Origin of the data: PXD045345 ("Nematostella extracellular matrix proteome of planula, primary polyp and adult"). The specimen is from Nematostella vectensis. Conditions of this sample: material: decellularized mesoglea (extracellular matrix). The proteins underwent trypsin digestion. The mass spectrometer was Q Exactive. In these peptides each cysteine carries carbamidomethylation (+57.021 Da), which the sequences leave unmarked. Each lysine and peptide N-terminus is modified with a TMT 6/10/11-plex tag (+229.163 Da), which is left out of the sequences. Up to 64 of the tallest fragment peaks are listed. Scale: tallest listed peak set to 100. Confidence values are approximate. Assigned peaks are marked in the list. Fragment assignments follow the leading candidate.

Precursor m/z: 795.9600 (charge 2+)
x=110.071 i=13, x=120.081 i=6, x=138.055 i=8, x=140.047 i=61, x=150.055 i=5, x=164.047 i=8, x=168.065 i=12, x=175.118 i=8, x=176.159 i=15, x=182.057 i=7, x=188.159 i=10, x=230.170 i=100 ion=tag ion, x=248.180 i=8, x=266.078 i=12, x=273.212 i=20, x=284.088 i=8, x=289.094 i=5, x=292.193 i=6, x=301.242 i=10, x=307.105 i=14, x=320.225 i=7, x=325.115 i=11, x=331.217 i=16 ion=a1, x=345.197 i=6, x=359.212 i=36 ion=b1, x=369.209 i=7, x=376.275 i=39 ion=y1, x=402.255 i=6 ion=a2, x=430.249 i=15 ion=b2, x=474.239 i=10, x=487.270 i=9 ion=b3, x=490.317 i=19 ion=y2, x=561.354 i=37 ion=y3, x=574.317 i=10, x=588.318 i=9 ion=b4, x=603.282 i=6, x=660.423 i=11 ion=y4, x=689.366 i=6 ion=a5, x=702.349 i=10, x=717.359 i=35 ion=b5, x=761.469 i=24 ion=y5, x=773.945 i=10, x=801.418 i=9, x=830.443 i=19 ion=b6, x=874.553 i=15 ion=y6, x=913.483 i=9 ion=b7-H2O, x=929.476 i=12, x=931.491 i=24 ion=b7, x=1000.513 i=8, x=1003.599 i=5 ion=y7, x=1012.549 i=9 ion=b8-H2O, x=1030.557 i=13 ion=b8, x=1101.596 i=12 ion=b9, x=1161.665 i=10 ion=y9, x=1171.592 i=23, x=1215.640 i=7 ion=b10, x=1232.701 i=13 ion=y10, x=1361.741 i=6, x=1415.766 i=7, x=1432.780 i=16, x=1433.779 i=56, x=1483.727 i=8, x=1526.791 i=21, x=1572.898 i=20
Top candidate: EAGTEITVANK
Reliability: 99%
Modifications: only the fixed ones
Matched intensity: 50%
Bonds covered: 10 of 10
Taxon: Nematostella vectensis
Specificity: one end was not made by the enzyme
Order not fixed by the main ion series: none